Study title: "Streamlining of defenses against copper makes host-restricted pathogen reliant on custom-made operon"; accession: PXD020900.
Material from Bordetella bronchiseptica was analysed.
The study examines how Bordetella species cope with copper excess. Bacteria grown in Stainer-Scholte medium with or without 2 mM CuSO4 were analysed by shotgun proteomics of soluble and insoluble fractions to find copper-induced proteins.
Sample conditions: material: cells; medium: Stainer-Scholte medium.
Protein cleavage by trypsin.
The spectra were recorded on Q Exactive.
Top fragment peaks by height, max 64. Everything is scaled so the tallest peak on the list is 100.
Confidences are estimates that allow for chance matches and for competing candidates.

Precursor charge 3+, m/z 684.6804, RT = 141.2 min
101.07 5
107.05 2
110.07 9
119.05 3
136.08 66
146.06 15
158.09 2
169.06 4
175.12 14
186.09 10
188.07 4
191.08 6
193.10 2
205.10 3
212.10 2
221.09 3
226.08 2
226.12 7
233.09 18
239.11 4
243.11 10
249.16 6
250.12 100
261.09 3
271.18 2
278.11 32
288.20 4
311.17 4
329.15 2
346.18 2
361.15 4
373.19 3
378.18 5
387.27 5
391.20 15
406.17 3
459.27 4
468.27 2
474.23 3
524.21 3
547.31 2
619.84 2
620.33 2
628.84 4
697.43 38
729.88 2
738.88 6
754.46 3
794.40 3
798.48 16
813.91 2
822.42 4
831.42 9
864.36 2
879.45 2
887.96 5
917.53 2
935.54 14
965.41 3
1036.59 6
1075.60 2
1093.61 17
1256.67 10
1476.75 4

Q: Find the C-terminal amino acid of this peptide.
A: Arginine (R).

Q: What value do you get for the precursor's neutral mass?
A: That works out to 2051.019 Da: (m/z − 1.00728) × 3.

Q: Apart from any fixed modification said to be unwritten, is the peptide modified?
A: No.

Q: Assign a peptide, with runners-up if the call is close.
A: {"NYIGQGYYGTHTPNVVLR": "very high, 99%"}

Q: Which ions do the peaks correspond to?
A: [(101.07, "Q immonium"), (110.07, "H immonium"), (136.08, "Y immonium"), (158.09, "y1-NH3"), (175.12, "y1"), (186.09, "GQ internal"), (193.10, "GY-CO internal"), (212.10, "PN internal"), (221.09, "GY internal"), (239.11, "TH internal"), (243.11, "GQG internal"), (250.12, "a2"), (261.09, "b2-NH3"), (271.18, "y2-NH3"), (278.11, "b2"), (288.20, "y2"), (311.17, "PNV internal"), (373.19, "b3-H2O"), (387.27, "y3"), (391.20, "b3"), (406.17, "GQGY internal"), (459.27, "y8-H2O++"), (468.27, "y8++"), (547.31, "y10++"), (619.84, "y11-H2O++"), (620.33, "y11-NH3++"), (628.84, "y11++"), (697.43, "y6"), (729.88, "y13-H2O++"), (738.88, "y13++"), (794.40, "y14-NH3++"), (798.48, "y7"), (822.42, "y15-H2O++"), (831.42, "y15++"), (879.45, "y16-NH3++"), (887.96, "y16++"), (917.53, "y8-H2O"), (935.54, "y8"), (1036.59, "y9"), (1075.60, "y10-H2O"), (1093.61, "y10"), (1256.67, "y11"), (1476.75, "y13")]

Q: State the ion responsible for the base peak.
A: Assignment for m/z 250.12: a2, i.e. the first 2 residues (NY), charge 1+, minus CO.

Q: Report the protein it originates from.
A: Glycine dehydrogenase (decarboxylating) (gcvP, Q7WP29), residues 80 to 97.

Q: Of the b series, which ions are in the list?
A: b2 and b3.

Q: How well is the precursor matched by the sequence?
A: From the calculated m/z, 684.6814, an error of -1.5 ppm follows.